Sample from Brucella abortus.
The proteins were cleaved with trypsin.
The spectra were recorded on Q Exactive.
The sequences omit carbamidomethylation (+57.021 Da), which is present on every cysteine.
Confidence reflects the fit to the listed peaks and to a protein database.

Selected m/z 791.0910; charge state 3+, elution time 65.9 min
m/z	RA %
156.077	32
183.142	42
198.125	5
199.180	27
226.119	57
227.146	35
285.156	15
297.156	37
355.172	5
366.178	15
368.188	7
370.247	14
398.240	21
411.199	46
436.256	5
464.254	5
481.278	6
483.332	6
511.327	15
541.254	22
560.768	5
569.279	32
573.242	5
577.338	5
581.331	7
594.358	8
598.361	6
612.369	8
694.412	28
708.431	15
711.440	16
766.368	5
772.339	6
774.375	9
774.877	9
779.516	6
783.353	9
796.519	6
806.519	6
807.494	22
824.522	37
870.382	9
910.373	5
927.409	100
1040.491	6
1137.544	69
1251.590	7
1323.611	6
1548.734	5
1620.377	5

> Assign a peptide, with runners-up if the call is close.
ILGNITLVPQANPIGSNQWQAH
Match confidence: 0.98

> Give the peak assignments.
156.077 (y1), 198.125 (int PQ-CO), 199.180 (a2), 226.119 (int PQ), 285.156 (int LGN), 297.156 (int PQA), 355.172 (y3), 370.247 (a4), 398.240 (b4), 411.199 (int PQAN), 483.332 (a5), 511.327 (b5), 541.254 (y4), 560.768 (y10-NH3²⁺), 569.279 (y10²⁺), 594.358 (b6-H2O), 612.369 (b6), 708.431 (b7-NH3), 774.375 (y14²⁺), 774.877 (y14²⁺ M+1), 783.353 (y6), 806.519 (b8-H2O), 807.494 (b8-NH3), 824.522 (b8), 870.382 (y7), 910.373 (y8-NH3), 927.409 (y8), 1040.491 (y9), 1137.544 (y10), 1251.590 (y11)